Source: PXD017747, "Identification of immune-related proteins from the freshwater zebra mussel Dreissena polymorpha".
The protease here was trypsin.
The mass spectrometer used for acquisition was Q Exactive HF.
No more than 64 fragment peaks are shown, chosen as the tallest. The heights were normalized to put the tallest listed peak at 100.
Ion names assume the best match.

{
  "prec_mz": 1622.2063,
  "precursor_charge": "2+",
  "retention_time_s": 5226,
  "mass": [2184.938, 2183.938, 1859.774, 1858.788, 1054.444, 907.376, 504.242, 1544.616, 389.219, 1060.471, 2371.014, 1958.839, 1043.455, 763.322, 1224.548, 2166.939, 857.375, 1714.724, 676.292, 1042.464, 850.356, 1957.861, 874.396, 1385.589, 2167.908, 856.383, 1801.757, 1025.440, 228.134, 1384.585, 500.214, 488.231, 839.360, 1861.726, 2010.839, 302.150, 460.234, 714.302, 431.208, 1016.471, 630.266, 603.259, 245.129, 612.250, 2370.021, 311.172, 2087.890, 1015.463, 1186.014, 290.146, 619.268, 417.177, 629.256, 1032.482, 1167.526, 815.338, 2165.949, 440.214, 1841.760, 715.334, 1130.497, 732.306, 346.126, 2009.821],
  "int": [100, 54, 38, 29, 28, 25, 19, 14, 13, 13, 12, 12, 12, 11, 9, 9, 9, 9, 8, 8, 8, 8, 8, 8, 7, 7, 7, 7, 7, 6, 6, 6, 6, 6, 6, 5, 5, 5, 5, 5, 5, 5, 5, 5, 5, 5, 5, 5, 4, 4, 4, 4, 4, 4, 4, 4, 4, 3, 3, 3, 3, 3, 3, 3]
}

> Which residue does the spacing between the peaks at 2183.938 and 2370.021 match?
The match is tryptophan (W): gap 186.083, residue mass 186.079.

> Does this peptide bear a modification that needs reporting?
Yes, it bears carbamidomethylation on C17 and carbamidomethylation on C18.

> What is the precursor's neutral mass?
3242.398 Da, where the mass equals 2 times (m/z − 1.00728).

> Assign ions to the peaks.
y2 +DR at 290.146, y3 +V at 389.219, y4 +D at 504.242, y5 +D at 619.268, y6 +G at 676.292, y7 +S at 763.322, y8 +S at 850.356, y9 +G at 907.376, y10 +F at 1054.444, y11 +I at 1167.526, y12 +G at 1224.548, y13 +C(+57.02) at 1384.585, y14 +C(+57.02) at 1544.616, y16 +GI at 1714.724, y17 +S at 1801.757, y18 +G at 1858.788, y19 +V at 1957.861, y21 +PE at 2183.938, y22 +W at 2370.021, b2 +NL at 228.134, b6 at 630.266, b8 +PF at 874.396, b9 +W at 1060.471, y18-NH3 at 1841.760, y21-H2O at 2165.949, b3-H2O at 311.172, b4-H2O at 440.214, b8-H2O at 856.383, b8-NH3 at 857.375, b9-H2O at 1042.464, b9-NH3 at 1043.455, a9 at 1032.482, internal-PF at 245.129, internal-GPF at 302.150, internal-TED at 346.126, internal-DGPF at 417.177, internal-PFW at 431.208, internal-GPFW at 488.231, y13 M+1 at 1385.589, y21-H2O M+1 at 2166.939, y21 M+1 at 2184.938, y22 M+1 at 2371.014

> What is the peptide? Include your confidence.
NLTEDGPFWPEVGSGIC(+57.02)C(+57.02)GIFGSSGDDVDR
Estimated confidence: very strong

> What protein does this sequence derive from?
Jacalin-type lectin domain-containing protein (DPMN_032081, A0A9D4M163), residues 153 to 182 (other genes whose proteins hold it: 1).

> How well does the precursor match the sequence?
The deviation from the calculated m/z of 1622.2033 is +1.8 ppm.

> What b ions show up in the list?
b2, b6, b8 and b9.

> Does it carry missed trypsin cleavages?
Zero.